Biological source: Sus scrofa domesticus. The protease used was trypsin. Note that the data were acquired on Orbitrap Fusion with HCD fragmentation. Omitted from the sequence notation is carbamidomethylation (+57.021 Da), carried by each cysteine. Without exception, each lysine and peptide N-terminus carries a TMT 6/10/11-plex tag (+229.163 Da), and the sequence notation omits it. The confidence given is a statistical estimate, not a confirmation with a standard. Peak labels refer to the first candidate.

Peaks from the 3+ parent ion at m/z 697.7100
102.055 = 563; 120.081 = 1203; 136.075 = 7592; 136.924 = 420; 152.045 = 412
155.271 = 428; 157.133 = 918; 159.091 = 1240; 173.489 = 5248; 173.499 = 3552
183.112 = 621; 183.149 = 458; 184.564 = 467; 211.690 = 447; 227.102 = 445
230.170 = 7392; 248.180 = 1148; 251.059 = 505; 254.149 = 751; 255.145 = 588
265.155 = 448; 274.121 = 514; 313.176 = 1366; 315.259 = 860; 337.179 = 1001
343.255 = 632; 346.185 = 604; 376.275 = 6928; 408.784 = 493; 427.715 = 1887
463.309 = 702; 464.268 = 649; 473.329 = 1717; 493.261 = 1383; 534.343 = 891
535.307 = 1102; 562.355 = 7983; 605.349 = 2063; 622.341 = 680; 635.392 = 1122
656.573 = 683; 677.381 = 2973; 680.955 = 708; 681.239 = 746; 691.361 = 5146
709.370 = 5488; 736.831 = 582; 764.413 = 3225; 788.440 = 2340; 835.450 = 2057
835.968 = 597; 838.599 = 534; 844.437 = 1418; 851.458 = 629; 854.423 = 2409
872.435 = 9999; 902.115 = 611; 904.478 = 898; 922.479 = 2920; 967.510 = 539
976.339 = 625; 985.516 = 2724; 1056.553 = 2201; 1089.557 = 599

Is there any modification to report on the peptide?
No, none to report.

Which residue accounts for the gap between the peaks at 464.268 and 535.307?
Measured gap 71.039 versus residue mass 71.037: a match to alanine (A).

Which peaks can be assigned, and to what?
376.275 = y1; 562.355 = y2; 677.381 = y3; 764.413 = y4; 835.450 = y5; 922.479 = y6; 464.268 = b2; 535.307 = b3; 622.341 = b4; 709.370 = b5; 872.435 = b6; 985.516 = b7; 1056.553 = b8; 904.478 = y6-H2O; 691.361 = b5-H2O; 854.423 = b6-H2O; 967.510 = b7-H2O; 844.437 = a6; 136.075 = immonium Y; 159.091 = immonium W; 230.170 = whole tag

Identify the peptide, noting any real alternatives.
YAASSYLALSASDWK (confidence 99%)

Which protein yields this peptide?
Ig lambda chain C region (P01846), residues 65 to 79 (shared; other genes: 12).

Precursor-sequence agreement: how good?
The expected m/z is 697.7103, making the error -0.4 ppm.

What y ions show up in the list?
y1, y2, y3, y4, y5 and y6.

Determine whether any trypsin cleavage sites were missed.
None were missed.